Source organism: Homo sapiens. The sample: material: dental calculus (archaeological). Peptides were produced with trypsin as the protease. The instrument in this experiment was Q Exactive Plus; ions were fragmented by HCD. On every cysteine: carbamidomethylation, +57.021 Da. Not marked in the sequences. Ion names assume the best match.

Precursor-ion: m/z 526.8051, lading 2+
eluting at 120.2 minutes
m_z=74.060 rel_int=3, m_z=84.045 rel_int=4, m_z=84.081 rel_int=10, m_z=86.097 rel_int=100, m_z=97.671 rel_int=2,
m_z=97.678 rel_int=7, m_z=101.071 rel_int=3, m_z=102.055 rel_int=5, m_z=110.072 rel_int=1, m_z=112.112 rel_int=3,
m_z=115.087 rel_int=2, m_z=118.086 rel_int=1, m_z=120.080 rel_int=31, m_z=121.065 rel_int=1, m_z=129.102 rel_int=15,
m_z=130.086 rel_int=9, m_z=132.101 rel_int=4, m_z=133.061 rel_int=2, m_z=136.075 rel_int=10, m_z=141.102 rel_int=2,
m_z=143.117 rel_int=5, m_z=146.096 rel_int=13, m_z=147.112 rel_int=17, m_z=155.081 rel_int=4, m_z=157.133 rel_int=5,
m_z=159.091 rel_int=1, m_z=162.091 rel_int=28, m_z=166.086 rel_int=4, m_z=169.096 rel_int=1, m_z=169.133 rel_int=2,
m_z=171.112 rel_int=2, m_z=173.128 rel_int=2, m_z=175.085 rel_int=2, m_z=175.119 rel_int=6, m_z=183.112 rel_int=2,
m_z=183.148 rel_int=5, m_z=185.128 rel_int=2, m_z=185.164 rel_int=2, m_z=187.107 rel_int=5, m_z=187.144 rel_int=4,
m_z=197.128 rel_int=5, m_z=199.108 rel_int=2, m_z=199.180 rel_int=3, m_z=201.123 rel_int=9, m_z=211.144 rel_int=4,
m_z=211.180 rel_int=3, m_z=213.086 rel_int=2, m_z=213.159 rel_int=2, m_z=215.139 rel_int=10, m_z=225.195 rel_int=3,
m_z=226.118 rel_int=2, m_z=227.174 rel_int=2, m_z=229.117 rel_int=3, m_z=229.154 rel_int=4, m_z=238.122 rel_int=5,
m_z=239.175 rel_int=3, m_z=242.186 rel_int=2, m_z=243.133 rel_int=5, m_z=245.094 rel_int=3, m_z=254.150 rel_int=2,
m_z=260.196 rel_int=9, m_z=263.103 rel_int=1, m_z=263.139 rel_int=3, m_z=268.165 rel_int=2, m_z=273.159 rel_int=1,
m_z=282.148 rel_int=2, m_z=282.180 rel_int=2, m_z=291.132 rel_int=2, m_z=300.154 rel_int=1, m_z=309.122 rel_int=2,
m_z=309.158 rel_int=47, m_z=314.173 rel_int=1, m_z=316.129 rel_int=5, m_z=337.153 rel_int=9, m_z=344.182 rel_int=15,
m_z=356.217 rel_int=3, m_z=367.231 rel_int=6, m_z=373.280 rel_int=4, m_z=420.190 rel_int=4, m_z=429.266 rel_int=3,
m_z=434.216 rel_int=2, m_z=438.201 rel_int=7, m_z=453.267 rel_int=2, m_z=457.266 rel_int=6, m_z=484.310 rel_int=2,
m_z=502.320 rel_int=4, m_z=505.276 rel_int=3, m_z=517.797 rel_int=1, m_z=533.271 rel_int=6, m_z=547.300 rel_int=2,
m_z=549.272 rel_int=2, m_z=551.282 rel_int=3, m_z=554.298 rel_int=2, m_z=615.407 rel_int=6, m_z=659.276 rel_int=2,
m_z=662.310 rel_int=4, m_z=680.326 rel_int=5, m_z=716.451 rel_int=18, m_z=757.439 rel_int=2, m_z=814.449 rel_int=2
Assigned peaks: 74.060 is T immonium; 84.045 is E-18 immonium; 84.081 is K-17 immonium; 86.097 is L/I immonium; 102.055 is E immonium; 120.080 is F immonium; 129.102 is y1-18; 130.086 is y1-17; 136.075 is Y immonium; 146.096 is a1; 147.112 is y1; 187.144 is TI-28 internal; 197.128 is TI-18 internal; 199.180 is IL-28 internal; 215.139 is TI internal; 227.174 is IL internal; 242.186 is y2-18; 243.133 is IE internal; 260.196 is y2; 309.158 is a2; 337.153 is b2; 344.182 is TIE internal; 356.217 is IEI internal; 373.280 is y3; 420.190 is b3-18; 438.201 is b3; 457.266 is TIEI internal; 484.310 is y4-18; 502.320 is y4; 517.797 is precursor-18^2+; 533.271 is b4-18; 551.282 is b4; 615.407 is y5; 662.310 is b5-18; 680.326 is b5; 716.451 is y6
Putative IDs:
* (+26.02)-FYTIEILK, probability 85%
Calculated monoisotopic mass: 1051.5954 Da; Error: +0.3 ppm; Matched intensity: 66%; Backbone bonds with an ion: 6 of 7; Protein's organism: Homo sapiens; Neutral mass: 1051.596 Da; Stretches of unproven order: F1-Y2